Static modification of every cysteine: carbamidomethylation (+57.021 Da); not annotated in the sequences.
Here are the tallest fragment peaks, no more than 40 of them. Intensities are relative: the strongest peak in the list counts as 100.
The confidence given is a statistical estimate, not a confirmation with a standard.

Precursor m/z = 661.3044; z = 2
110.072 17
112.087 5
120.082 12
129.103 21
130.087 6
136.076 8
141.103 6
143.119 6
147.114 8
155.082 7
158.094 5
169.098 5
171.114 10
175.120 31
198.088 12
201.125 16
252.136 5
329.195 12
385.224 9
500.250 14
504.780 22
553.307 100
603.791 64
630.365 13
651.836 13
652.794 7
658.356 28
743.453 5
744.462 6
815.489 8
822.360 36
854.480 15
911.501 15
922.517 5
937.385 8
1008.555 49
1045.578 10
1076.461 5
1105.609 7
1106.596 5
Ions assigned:
175.120 → y1+
822.360 → y6+
937.385 → y7+
603.791 → y9++
385.224 → b3+
500.250 → b4+
158.094 → y1-NH3+
1076.461 → y8-NH3+
201.125 → a2+
652.794 → parent-NH3++
112.087 → imm R-NH3
120.082 → imm F
Leading candidate: DIRDPNFCER - 90%
PTMs: only the fixed ones
Elemental formula: C54H84N18O19S
Error: +4.7 ppm
Share of listed intensity explained: 33%
Bonds covered: 4 of 9
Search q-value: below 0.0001
Observed mass: 1320.594 Da

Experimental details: The sample was obtained from Homo sapiens. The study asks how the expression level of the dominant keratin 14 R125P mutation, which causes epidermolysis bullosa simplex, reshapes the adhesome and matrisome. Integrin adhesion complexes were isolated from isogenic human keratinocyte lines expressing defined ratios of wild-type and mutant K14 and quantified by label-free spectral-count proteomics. Recorded for this sample: material: integrin adhesion complexes from keratinocytes; time: 72 h culture; extract: DTBP-crosslinked integrin adhesion complex isolation, in-gel trypsin digestion. Digestion was done with trypsin. Which instrument? Q Exactive HF.